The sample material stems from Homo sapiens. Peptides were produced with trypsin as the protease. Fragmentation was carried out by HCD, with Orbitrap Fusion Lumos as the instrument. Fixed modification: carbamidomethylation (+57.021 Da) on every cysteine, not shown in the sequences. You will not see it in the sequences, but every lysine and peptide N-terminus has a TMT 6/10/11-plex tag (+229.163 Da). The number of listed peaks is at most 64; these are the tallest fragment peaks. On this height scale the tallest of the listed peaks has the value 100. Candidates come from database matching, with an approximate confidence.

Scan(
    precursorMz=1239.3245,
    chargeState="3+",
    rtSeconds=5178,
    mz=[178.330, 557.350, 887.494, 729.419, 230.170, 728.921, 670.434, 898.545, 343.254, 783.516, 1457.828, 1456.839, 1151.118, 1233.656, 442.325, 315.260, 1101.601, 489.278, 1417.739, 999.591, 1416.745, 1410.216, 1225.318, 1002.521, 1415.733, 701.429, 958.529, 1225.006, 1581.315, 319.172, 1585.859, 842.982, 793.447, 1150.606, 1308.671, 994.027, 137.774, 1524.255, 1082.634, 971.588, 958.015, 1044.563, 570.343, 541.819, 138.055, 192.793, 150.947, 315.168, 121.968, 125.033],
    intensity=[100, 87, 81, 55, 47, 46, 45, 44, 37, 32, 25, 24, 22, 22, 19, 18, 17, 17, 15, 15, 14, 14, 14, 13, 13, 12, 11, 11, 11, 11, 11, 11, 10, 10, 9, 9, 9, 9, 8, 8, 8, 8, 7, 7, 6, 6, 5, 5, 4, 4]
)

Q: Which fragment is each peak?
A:
- tag ion, 230.170
- internal-VNT, 315.168
- a1, 315.260
- y3, 319.172
- b1, 343.254
- b2, 442.325
- y5, 489.278
- b3, 557.350
- y6-H2O, 570.343
- b4, 670.434
- y7, 701.429
- y12²⁺, 728.921
- y12²⁺+i, 729.419
- b5, 783.516
- y13²⁺, 793.447
- y14²⁺, 842.982
- y9, 887.494
- b6, 898.545
- y16²⁺, 958.015
- b7, 999.591
- y10, 1002.521
- b8-H2O, 1082.634
- y20²⁺, 1150.606
- precursor-NH3³⁺, 1233.656
- y24²⁺, 1308.671
- b12, 1416.745
- b12+i, 1417.739
- y12, 1456.839
- y13, 1585.859

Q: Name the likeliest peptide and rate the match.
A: {"IVDIIDTTGSGDVNTATEVEPKDGEIVGLSGR": 0.99}

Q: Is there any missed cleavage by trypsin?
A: 1, on the C-terminal side of K22.

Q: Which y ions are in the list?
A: y3, y5, y7, y9, y10, y12, y13, y14, y16, y20 and y24.

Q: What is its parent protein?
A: Tripeptidyl-peptidase 2 (TPP2, P29144), residues 64 to 95.

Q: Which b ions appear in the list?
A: b1, b2, b3, b4, b5, b6, b7 and b12.